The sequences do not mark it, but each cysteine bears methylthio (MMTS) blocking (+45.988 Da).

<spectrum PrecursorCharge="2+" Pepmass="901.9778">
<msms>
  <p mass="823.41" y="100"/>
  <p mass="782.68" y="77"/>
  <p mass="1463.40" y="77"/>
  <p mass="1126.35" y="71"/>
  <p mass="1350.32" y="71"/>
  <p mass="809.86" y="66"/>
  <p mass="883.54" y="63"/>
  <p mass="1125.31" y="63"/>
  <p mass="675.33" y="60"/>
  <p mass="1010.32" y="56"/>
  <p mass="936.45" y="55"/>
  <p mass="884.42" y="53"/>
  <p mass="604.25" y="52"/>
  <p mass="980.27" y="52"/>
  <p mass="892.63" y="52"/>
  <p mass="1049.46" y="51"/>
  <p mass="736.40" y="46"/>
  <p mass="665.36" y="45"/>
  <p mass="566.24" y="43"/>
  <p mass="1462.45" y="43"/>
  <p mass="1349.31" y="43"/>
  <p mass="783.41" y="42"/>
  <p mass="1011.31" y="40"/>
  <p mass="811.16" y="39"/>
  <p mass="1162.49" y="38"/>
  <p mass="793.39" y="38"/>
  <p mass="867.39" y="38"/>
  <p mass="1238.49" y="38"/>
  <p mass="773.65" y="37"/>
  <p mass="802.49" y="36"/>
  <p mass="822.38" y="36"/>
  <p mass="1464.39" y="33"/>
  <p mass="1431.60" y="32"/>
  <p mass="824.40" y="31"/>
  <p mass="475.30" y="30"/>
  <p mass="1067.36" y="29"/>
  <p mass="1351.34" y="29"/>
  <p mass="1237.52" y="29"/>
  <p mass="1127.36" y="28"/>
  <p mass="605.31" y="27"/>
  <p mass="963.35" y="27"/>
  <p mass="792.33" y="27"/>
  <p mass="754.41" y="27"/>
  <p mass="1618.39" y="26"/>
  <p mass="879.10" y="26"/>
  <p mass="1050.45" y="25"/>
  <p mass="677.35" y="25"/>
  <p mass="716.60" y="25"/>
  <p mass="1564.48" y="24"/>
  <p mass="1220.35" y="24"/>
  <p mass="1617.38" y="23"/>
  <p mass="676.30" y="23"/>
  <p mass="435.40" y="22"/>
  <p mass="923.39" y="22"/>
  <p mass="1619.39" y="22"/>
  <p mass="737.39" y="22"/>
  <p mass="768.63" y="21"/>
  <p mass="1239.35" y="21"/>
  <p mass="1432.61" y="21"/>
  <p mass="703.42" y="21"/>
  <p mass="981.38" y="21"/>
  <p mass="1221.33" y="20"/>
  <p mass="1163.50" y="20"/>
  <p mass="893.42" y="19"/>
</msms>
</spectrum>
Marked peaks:
mz,ion
435.40,y3 +M[Oxidation]LR
566.24,y4 +M
665.36,y5 +V
736.40,y6 +A
823.41,y7 +S
936.45,y8 +L
1049.46,y9 +L
1162.49,y10 +L
1431.60,y13 +PTA
716.60,y13++
773.65,y14++ +N
754.41,b8
867.39,b9 +L
1067.36,b11 +LS
1237.52,b13 +AV
963.35,b10-NH3
892.63,precursor-H2O++
824.40,y7 isotope
1050.45,y9 isotope
1163.50,y10 isotope
1432.61,y13 isotope
Assignment: DAANPTALLLSAVMM[Oxidation]LR
Conf.: likely
Alternative assignments: DAANPTALLLSAVM[Oxidation]MLR (long shot)
The site of the modification is ambiguous.
Source protein: Isocitrate dehydrogenase [NAD] subunit, mitochondrial (BEMITA_LOCUS4779, A0A9P0A730) | Protein's organism: Bemisia tabaci

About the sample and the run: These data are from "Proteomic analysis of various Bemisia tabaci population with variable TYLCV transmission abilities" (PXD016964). Species: Bemisia tabaci. The sample: material: whole adult insects; medium: cotton seedlings. Peptides were produced with trypsin as the protease. Acquisition was done on LTQ Orbitrap Velos. Fragment m/z values are accurate only to about 0.5.